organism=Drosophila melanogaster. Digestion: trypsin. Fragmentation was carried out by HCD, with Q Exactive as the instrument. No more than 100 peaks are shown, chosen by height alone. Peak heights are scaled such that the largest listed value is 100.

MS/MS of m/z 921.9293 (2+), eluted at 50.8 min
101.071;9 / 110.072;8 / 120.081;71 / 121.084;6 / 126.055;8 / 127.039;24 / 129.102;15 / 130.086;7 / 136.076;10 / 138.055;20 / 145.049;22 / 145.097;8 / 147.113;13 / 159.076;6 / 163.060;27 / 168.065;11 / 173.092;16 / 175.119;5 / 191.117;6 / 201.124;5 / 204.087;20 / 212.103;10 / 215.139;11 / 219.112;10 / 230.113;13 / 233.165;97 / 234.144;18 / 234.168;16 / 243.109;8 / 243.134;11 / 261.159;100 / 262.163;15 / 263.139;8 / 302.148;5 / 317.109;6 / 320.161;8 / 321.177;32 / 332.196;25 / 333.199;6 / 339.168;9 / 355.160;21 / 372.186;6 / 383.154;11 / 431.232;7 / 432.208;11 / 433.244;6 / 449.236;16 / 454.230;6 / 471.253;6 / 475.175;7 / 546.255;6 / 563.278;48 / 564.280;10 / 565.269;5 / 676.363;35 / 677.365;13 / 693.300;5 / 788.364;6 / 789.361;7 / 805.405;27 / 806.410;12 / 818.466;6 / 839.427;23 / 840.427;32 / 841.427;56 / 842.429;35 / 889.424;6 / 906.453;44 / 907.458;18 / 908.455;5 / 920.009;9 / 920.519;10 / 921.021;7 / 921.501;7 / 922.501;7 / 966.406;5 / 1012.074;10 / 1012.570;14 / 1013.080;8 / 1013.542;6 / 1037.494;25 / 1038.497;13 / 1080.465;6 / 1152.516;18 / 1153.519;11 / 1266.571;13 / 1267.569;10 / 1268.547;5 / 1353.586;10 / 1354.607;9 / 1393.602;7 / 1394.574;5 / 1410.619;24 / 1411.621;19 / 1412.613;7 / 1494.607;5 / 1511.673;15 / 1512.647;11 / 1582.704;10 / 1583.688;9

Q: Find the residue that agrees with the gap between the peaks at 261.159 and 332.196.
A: The peaks are 71.037 apart, matching alanine (A) with residue mass 71.037.

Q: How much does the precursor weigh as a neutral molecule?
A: Take the m/z, subtract 1.00728, multiply what remains by 2, and you get 1841.844 Da.

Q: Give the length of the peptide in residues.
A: It has 17 residues.

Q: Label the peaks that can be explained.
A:
  147.113 y1
  234.144 y2
  321.177 y3
  449.236 y4
  563.278 y5
  676.363 y6
  805.405 y7
  906.453 y8
  1037.494 y9
  1152.516 y10
  1266.571 y11
  1353.586 y12
  1410.619 y13
  1511.673 y14
  1582.704 y15
  261.159 b2
  332.196 b3
  433.244 b4
  129.102 y1-H2O
  130.086 y1-NH3
  432.208 y4-NH3
  546.255 y5-NH3
  889.424 y8-NH3
  1393.602 y13-NH3
  788.364 b8-H2O
  233.165 a2
  145.097 internal-AT-CO
  159.076 internal-TG
  173.092 internal-AT
  191.117 internal-FA-CO
  212.103 internal-ATG-H2O
  215.139 internal-EL-CO
  219.112 internal-FA
  230.113 internal-ATG
  243.109 internal-NQ
  243.134 internal-EL
  302.148 internal-FAT-H2O
  317.109 internal-SND
  320.161 internal-FAT
  101.071 imm Q
  120.081 imm F
  121.084 imm F isotope
  234.168 a2 isotope
  262.163 b2 isotope
  333.199 b3 isotope
  564.280 y5 isotope
  677.365 y6 isotope
  806.410 y7 isotope
  907.458 y8 isotope
  908.455 y8 2nd isotope
  1038.497 y9 isotope
  1153.519 y10 isotope
  1267.569 y11 isotope
  1411.621 y13 isotope
  1412.613 y13 2nd isotope

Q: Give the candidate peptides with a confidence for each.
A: LFATGSNDMTELNQSSK
Posterior probability: 0.99
Alternatives: none

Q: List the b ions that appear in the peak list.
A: b2, b3 and b4.

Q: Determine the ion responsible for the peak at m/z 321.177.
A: Peak at m/z 321.177, assigned y3: the last 3 residues (SSK), charge 1+.

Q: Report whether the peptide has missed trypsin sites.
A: No missed sites.

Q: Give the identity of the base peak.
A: The identity of the m/z 261.159 peak is b2: the first 2 residues (LF), charge 1+.